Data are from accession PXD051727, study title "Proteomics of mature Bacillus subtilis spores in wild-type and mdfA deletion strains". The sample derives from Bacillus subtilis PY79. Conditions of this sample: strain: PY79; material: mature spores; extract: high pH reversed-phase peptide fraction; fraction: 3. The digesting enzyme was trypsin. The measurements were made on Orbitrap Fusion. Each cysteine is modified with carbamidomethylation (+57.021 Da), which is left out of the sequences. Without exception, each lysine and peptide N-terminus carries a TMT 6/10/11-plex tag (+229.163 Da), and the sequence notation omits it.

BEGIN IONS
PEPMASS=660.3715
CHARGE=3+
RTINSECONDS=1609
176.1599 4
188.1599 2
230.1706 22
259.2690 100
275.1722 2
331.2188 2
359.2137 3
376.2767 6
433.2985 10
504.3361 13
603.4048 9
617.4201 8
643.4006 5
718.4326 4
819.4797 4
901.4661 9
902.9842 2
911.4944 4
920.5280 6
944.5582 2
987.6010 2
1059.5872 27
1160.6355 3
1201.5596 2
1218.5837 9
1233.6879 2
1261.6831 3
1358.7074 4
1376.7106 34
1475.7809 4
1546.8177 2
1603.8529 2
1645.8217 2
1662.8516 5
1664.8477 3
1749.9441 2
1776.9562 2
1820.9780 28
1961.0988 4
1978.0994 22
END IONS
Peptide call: ENKNDTTDVAGK (confident, 99%)
PTMs: only the fixed ones | Molecular formula: C75[13C]12H146N19[15N]3O29 | Error: -0.7 ppm | Share of listed intensity explained: 42% | Backbone bonds with an ion: 9 of 11 | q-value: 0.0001 | Source protein: Uncharacterized protein YozQ (yozQ, Q7WY68) | Species: Bacillus subtilis | Order not shown by the fragments: N2-N4
Peak labels: y1 (376.2767), y2 (433.2985), y3 (504.3361), y4 (603.4048), y5 (718.4326), y6 (819.4797), y7 (920.5280), b1 (359.2137), b4 (944.5582), b5 (1059.5872), b6 (1160.6355), b7 (1261.6831), b8 (1376.7106), b9 (1475.7809), b10 (1546.8177), b8-H2O (1358.7074), a1 (331.2188), a7 (1233.6879), whole tag (230.1706)